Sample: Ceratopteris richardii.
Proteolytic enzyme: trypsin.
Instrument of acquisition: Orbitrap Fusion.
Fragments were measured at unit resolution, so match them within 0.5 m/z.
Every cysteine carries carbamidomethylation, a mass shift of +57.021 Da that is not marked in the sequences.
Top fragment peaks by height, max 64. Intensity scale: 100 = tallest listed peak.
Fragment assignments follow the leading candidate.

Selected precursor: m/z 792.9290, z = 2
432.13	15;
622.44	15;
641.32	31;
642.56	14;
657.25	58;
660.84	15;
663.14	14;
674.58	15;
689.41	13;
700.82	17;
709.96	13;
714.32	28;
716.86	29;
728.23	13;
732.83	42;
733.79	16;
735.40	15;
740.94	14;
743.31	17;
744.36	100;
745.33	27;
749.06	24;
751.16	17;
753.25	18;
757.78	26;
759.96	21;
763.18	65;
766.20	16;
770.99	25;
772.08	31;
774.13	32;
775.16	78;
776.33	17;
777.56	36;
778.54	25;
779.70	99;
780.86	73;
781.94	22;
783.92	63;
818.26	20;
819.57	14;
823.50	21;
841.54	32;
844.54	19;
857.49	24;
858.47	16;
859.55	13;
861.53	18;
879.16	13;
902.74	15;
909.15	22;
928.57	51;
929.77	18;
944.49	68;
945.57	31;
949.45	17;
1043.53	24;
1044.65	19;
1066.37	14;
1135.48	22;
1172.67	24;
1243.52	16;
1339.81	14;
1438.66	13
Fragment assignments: 432.13 y4, 657.25 y6 +PQ, 744.36 y7 +S, 857.49 y8 +L, 944.49 y9 +S, 1043.53 y10 +V, 1172.67 y11 +E, 1243.52 y12 +A, 622.44 y12²⁺, 641.32 b6, 728.23 b7 +S, 841.54 b8 +L, 928.57 b9 +S, 1438.66 b14, 823.50 b8-H2O, 783.92 precursor-H2O²⁺, 745.33 y7 iso1, 858.47 y8 iso1, 929.77 b9 iso1, 945.57 y9 iso1, 1044.65 y10 iso1
Assignment: LEVAEVSLSPQGEVK
Estimated confidence: 0.99
Competing matches: none
Elemental formula: C69H117N17O25
Error: +1.8 ppm
Bond coverage: 9 of 14
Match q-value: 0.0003
Protein: Proteasome subunit alpha type (KP509_04G045700, A0A8T2USL2)
Residues: 210-224
Protein's organism: Ceratopteris richardii
Order not fixed by the main ion series: L1-V3, P10-Q11, G12-V14